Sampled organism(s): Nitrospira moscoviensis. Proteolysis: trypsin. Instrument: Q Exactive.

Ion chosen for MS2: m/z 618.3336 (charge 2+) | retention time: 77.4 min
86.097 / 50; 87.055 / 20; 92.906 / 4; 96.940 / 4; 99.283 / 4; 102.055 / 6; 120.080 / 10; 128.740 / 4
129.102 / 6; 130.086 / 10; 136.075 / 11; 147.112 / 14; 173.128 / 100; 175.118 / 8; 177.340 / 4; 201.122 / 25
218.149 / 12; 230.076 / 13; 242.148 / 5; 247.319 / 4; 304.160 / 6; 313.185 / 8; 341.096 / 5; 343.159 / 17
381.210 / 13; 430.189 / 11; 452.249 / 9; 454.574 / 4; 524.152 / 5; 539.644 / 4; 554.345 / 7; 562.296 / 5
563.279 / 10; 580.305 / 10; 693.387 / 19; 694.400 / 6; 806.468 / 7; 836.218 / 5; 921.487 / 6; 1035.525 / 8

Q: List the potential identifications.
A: SLNDLIQAYAK (high)

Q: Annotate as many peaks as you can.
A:
* 86.097 = immonium L/I
* 87.055 = immonium N
* 129.102 = y1-H2O
* 130.086 = y1-NH3
* 136.075 = immonium Y
* 147.112 = y1
* 173.128 = a2
* 201.122 = b2
* 218.149 = y2
* 230.076 = int ND
* 242.148 = int IQ
* 313.185 = int IQA
* 343.159 = int LND
* 381.210 = y3
* 430.189 = b4
* 452.249 = y4
* 563.279 = y5-NH3
* 580.305 = y5
* 693.387 = y6
* 806.468 = y7
* 921.487 = y8
* 1035.525 = y9